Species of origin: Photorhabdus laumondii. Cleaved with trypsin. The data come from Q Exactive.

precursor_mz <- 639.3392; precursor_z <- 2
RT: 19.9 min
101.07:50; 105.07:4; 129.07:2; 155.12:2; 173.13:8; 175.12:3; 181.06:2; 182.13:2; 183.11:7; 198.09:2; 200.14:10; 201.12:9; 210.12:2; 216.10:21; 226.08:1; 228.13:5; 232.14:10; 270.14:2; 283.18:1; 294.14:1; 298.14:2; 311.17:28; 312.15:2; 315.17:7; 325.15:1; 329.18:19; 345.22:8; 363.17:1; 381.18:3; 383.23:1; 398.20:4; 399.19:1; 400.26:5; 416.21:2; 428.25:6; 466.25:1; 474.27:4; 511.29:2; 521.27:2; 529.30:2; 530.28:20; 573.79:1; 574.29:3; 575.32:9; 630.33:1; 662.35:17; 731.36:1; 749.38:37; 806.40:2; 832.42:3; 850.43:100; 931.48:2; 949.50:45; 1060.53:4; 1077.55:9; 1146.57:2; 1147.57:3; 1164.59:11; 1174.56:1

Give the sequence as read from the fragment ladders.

For the precursor at m/z 639.3392 in charge state 2+, the neutral mass is 1276.664 Da.

Start at 19.018 (water plus a proton) and follow the y series from the C-terminus:
y1 175.12: +156.10 = R
y2 232.14: +57.02 = G
y3 345.22: +113.08 = L/I
y4 474.27: +129.05 = E
y5 575.32: +101.05 = T
y6 662.35: +87.03 = S
y7 749.38: +87.03 = S
y8 850.43: +101.05 = T
y9 949.50: +99.07 = V
y10 1077.55: +128.05 = Q
y11 1164.59: +87.04 = S
Between the last y ion and the whole peptide (MH+): 113.08 = L/I

b series | from N-terminus | start H+ (1.007):
b2 201.12: +200.11 = a gap consistent with L/I + S, or T + V
b3 329.18: +128.06 = Q
b4 428.25: +99.07 = V
b5 529.30: +101.05 = T

matched_peptide = ISQVTSSTEIGR; calculated_mass = 1276.662 Da. The ladders do not distinguish L from I.

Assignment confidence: confident, 99%
Labelled peaks: 101.07 is imm Q, 173.13 is a2, 175.12 is y1, 183.11 is b2-H2O, 198.09 is internal SQ-H2O, 200.14 is internal QV-CO, 201.12 is b2, 216.10 is internal SQ, 228.13 is internal QV, 232.14 is y2, 311.17 is b3-H2O, 312.15 is b3-NH3, 315.17 is internal SQV, 329.18 is b3, 345.22 is y3, 400.26 is a4, 416.21 is internal SQVT, 428.25 is b4, 466.25 is y9-H2O^2+, 474.27 is y4, 511.29 is b5-H2O, 529.30 is b5, 530.28 is y10-H2O^2+, 573.79 is y11-H2O^2+, 574.29 is y11-NH3^2+, 575.32 is y5, 630.33 is precursor-H2O^2+, 662.35 is y6, 749.38 is y7, 832.42 is y8-H2O, 850.43 is y8, 931.48 is y9-H2O, 949.50 is y9, 1060.53 is y10-NH3, 1077.55 is y10, 1146.57 is y11-H2O, 1147.57 is y11-H2O 13C, 1164.59 is y11